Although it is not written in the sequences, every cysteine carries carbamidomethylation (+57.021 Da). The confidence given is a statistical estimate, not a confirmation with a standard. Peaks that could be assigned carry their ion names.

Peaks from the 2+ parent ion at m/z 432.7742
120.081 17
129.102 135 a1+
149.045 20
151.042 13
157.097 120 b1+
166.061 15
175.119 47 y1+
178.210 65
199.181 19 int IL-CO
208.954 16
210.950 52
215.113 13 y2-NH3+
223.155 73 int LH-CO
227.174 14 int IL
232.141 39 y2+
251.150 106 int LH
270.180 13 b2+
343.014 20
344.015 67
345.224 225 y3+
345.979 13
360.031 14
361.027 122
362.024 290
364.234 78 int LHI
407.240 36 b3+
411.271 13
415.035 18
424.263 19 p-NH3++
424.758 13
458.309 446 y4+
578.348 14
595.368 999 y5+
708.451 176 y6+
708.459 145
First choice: [Carbamyl]-ILHILGR (55%) / [Carbamyl]-ILHLLGR (25%)
The sequence fits with Ile and with Leu.
Observed mass: 863.534 Da

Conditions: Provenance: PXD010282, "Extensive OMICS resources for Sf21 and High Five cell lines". Organisms in this study: Spodoptera frugiperda and Trichoplusia ni. Experimental condition: strain: High Five; material: cells; extract: tryptic peptides, high pH reversed-phase prefractionated; method: MaxQuant Andromeda peak list, HCD FTMS. Proteins were proteolysed with trypsin. Multiply charged fragments may be listed at their singly charged m/z, since the data were charge-deconvoluted.